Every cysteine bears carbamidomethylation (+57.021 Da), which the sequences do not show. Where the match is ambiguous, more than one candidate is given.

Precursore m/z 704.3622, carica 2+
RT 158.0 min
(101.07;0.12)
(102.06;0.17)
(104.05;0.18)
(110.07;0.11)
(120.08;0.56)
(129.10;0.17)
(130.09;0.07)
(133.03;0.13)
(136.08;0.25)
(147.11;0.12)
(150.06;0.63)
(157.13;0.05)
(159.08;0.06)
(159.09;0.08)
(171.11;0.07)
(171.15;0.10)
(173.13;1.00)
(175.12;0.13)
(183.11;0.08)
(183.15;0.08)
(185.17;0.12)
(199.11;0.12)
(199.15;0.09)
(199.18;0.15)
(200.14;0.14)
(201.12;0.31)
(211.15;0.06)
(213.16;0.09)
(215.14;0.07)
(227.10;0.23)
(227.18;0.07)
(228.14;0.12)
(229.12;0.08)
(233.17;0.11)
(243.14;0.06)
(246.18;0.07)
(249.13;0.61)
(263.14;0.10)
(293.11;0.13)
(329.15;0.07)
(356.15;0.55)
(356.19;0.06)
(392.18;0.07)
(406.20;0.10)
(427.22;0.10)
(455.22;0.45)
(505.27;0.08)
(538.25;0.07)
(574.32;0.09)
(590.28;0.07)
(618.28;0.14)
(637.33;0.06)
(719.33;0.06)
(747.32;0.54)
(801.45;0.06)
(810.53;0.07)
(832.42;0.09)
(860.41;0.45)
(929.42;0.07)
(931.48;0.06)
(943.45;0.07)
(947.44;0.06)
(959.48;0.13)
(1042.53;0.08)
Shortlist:
1. TVPEEVYELVVM | 90%
Modifications: none | Molecular formula: C64H102N12O21S | Theoretical neutral mass: 1406.7003 Da | Precursor mass error: +6.8 ppm | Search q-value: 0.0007 | Protein: Mitochondrial import receptor subunit TOM20 (TOM20, Q5AIA0) | Measured neutral mass: 1406.710 Da | Order not fixed by the main ion series: T1-V2, P3-E4, E5-E8, L9-V10
Annotated peaks:
mz,ion
102.06,immonium E
104.05,immonium M
136.08,immonium Y
150.06,y1+
173.13,a2+
183.11,b2-H2O+
201.12,b2+
249.13,y2+
356.15,int PEE
392.18,int EVY
406.20,int YEL
427.22,b4+
455.22,int VPEE
505.27,int VYEL
538.25,b5-H2O+
618.28,int PEEVY
637.33,b6-H2O+
747.32,int PEEVYE
929.42,b8-H2O+
947.44,b8+

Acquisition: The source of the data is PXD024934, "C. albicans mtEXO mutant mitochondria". The sample was taken from Candida albicans. Conditions of this sample: material: isolated mitochondria; extract: FASP trypsin digest. Digestion of the proteins employed trypsin. The spectra come from LTQ Orbitrap Elite, and fragmentation was by HCD.